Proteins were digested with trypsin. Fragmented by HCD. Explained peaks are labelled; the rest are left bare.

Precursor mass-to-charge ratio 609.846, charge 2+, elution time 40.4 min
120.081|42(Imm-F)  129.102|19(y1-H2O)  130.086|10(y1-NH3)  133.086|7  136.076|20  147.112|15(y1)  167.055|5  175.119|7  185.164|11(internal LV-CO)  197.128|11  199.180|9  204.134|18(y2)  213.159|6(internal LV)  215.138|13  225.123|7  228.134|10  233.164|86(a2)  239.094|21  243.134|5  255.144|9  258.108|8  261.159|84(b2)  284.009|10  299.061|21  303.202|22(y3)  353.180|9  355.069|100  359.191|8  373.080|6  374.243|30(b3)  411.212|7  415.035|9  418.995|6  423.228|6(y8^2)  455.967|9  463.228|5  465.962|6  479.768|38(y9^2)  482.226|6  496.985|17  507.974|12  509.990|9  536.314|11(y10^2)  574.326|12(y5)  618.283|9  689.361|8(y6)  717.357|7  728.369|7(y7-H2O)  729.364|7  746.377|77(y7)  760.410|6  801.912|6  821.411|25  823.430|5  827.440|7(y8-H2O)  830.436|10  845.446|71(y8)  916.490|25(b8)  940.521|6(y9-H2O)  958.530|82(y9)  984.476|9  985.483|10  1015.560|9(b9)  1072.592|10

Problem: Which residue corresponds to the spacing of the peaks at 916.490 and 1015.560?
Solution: Gap: 99.070 | Match: valine (V) | Residue mass: 99.068

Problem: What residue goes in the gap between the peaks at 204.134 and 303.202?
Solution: That is a gap of 99.068, so it matches valine (V) (residue mass 99.068).

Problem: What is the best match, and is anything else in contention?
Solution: FLLVGDRDVGK - confident, 99%

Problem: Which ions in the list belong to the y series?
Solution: y1, y2, y3, y5, y6, y7, y8, y9 and y10.

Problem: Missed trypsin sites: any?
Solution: The enzyme failed to cut after R7, giving a count of 1.

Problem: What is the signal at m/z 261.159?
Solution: For m/z 261.159, the assignment is b2: the first 2 residues (FL), charge 1+.

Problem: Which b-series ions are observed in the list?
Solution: b2, b3, b8 and b9.